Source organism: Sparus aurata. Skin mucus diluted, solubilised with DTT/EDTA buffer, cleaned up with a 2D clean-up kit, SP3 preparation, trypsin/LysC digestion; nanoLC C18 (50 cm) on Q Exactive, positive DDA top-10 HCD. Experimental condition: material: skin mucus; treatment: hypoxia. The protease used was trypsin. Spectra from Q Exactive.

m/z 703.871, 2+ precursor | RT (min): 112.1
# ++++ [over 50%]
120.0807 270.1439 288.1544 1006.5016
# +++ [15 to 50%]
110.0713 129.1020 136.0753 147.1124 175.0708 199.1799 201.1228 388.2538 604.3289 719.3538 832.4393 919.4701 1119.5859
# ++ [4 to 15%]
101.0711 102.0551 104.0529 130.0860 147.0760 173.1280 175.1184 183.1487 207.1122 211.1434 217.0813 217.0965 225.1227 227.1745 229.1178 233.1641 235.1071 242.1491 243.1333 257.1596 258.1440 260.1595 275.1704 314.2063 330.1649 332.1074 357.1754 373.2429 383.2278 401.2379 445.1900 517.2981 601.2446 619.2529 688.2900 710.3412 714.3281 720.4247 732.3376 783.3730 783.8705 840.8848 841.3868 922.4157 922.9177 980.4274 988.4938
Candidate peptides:
1. SSILSSLDSELQK (prob. 99%)
Formula: C59H103N15O24
Backbone bonds with an ion: 11 of 12
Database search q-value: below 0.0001
Source protein: Kinesin-like protein (KIF5B, A0A671WMP3)
Protein's organism: Sparus aurata
Stretches of unproven order: none
Ions assigned:
ion	m/z
b3-H2O	270.1439
y9	1006.5016
b3	288.1544
y10	1119.5859
y8	919.4701
y1-H2O	129.1020
y1	147.1124
y6	719.3538
y5	604.3289
int(SI)	201.1228
y3	388.2538
y7	832.4393
int(IL-CO)	199.1799
b2	175.0708
y2	275.1704
y1-NH3	130.0860
y2-NH3	258.1440
int(LQ)	242.1491
int(SI-CO)	173.1280
imm E	102.0551
imm Q	101.0711
b4	401.2379
a2	147.0760
int(IL)	227.1745
y2-H2O	257.1596
int(EL)	243.1333
int(LD)	229.1178
a3	260.1595
y4	517.2981
y9-H2O	988.4938
b4-H2O	383.2278
int(SIL)	314.2063
int(SEL)	330.1649
int(DSE)	332.1074
a4	373.2429
int(LDSE)	445.1900
int(SE)	217.0813
int(EL-H2O)	225.1227